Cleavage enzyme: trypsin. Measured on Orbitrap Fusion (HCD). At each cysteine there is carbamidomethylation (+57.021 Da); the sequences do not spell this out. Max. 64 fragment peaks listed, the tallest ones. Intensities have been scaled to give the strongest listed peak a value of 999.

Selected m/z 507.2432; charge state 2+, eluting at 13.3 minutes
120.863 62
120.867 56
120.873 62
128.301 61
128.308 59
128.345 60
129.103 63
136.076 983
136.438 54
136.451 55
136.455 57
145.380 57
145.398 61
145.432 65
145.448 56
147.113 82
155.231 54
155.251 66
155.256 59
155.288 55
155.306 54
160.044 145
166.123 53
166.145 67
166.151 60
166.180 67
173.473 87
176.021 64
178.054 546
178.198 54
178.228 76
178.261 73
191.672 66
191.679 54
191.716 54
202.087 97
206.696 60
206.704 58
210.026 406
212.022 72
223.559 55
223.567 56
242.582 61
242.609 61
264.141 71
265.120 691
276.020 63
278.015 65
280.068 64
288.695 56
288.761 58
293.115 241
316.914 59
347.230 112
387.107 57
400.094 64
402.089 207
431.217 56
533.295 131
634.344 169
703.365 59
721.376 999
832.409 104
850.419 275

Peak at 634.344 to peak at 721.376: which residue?
A gap of 87.032 fits serine (S), residue mass 87.032.

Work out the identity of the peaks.
129.103 is y1-H2O, 136.076 is Imm-Y, 147.113 is y1, 265.120 is a2, 293.115 is b2, 347.230 is y3, 533.295 is y5, 634.344 is y6, 703.365 is y7-H2O, 721.376 is y7, 832.409 is y8-H2O, 850.419 is y8

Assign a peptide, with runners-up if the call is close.
YESTGESIK [99%]

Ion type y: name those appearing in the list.
y1, y3, y5, y6, y7 and y8.

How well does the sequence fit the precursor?
Compared with the calculated m/z (507.2429), the error amounts to +0.5 ppm.

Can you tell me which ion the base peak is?
m/z 721.376 is labelled y7, which refers to the last 7 residues (STGESIK), charge 1+.

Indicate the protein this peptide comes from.
Similar to ResB-like c-type cytochrome synthesis protein (resB, Q1PZJ2, Kuenenia stuttgartiensis), residues 525 to 533.